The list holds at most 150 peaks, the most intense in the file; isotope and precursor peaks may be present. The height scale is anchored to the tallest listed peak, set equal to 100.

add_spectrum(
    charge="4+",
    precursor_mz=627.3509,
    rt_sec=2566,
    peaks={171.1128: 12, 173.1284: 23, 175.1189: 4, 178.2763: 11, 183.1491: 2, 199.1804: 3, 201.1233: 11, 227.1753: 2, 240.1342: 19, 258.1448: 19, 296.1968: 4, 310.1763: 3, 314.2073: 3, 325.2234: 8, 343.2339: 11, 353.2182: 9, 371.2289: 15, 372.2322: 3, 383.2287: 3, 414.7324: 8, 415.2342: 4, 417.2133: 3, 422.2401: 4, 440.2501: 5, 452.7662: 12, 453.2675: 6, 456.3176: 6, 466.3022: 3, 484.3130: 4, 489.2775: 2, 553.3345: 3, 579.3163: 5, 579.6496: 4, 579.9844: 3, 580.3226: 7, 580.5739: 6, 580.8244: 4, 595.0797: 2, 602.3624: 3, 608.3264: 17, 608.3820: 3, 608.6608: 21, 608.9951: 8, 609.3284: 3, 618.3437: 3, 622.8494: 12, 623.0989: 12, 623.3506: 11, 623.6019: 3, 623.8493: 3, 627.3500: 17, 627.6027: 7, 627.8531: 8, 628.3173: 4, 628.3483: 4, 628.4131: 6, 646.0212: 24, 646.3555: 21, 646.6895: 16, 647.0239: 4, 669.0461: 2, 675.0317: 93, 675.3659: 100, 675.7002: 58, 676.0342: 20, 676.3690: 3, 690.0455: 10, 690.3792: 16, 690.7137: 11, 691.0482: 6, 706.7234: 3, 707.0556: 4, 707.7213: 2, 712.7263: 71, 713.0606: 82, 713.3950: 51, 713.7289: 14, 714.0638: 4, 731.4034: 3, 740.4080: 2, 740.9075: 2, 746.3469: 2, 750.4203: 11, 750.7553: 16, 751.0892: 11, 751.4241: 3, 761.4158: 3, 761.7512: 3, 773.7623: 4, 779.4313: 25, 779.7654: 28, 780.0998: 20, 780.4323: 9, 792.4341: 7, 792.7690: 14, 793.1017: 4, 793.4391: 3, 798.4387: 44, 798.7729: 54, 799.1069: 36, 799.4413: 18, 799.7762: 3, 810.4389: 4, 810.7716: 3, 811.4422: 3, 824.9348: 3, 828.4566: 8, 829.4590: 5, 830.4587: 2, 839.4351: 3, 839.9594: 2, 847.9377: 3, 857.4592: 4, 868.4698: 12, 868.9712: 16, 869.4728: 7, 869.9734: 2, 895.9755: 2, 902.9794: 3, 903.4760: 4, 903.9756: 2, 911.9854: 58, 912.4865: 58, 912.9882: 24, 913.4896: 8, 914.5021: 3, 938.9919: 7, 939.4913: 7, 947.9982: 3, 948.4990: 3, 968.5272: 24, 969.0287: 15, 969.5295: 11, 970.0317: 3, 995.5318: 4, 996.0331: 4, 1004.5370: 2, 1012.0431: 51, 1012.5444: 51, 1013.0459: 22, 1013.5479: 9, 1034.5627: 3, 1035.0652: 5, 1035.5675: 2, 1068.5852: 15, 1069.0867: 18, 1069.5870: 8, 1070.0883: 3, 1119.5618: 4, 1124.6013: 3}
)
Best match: IGSLLSISGTVTRTSEVRPELYK
Posterior probability: 0.99
Formula: C110H188N30O36; Theoretical neutral mass: 2505.3803 Da; Share of listed intensity explained: 84%; Bonds covered: 11 of 22; Protein match: DNA replication licensing factor MCM6 (MCM6, P53091); Protein positions: 284-306; Protein's organism: Saccharomyces cerevisiae
Fragment ions: b2 171.1128 | int. SL-CO 173.1284 | int. LL-CO 199.1804 | int. SL 201.1233 | int. LL 227.1753 | b3-H2O 240.1342 | b3 258.1448 | int. SLL-H2O 296.1968 | y2 310.1763 | int. SLL 314.2073 | a4 343.2339 | b4-H2O 353.2182 | b4 371.2289 | b4 13C 372.2322 | y7 2+ 452.7662 | y7 2+ 13C 453.2675 | a5 456.3176 | b5-H2O 466.3022 | b5 484.3130 | b6-H2O 553.3345 | y15 3+ 579.3163 | y15 3+ 13C 579.6496 | y15 3+ 13C2 579.9844 | y16 3+ 608.3264 | y16 3+ 13C 608.6608 | y16 3+ 13C2 608.9951 | y16 3+ 13C3 609.3284 | prec-H2O 4+ 622.8494 | prec-NH3 4+ 623.0989 | prec-NH3 4+ 13C 623.3506 | prec-NH3 4+ 13C2 623.6019 | prec-NH3 4+ 13C3 623.8493 | prec 4+ 627.3500 | prec 4+ 13C 627.6027 | prec 4+ 13C2 627.8531 | y17 3+ 646.0212 | y17 3+ 13C 646.3555 | y17 3+ 13C2 646.6895 | y17 3+ 13C3 647.0239 | y18 3+ 675.0317 | y18 3+ 13C 675.3659 | y18 3+ 13C2 675.7002 | y18 3+ 13C3 676.0342 | y19 3+ 712.7263 | y19 3+ 13C 713.0606 | y19 3+ 13C2 713.3950 | y19 3+ 13C3 713.7289 | y20 3+ 750.4203 | y20 3+ 13C 750.7553 | y20 3+ 13C2 751.0892 | y20 3+ 13C3 751.4241 | y21 3+ 779.4313 | y21 3+ 13C 779.7654 | y21 3+ 13C2 780.0998 | y21 3+ 13C3 780.4323 | y22 3+ 798.4387 | y22 3+ 13C 798.7729 | y22 3+ 13C2 799.1069 | y22 3+ 13C3 799.4413 | y14 2+ 839.9594 | y15 2+ 868.4698 | y15 2+ 13C 868.9712 | y15 2+ 13C2 869.4728 | y15 2+ 13C3 869.9734 | y16-H2O 2+ 902.9794 | y16-NH3 2+ 903.4760 | y16-NH3 2+ 13C 903.9756 | y16 2+ 911.9854 | y16 2+ 13C 912.4865 | y16 2+ 13C2 912.9882 | y16 2+ 13C3 913.4896 | y17 2+ 968.5272 | y17 2+ 13C 969.0287 | y17 2+ 13C2 969.5295 | y17 2+ 13C3 970.0317 | y18 2+ 1012.0431 | y18 2+ 13C 1012.5444 | y18 2+ 13C2 1013.0459 | y18 2+ 13C3 1013.5479 | y19 2+ 1068.5852 | y19 2+ 13C 1069.0867 | y19 2+ 13C2 1069.5870 | y19 2+ 13C3 1070.0883

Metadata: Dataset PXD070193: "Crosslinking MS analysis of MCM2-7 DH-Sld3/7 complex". The sample was obtained from Saccharomyces cerevisiae. Cleaved with trypsin. Instrument for these spectra: Orbitrap Fusion Lumos.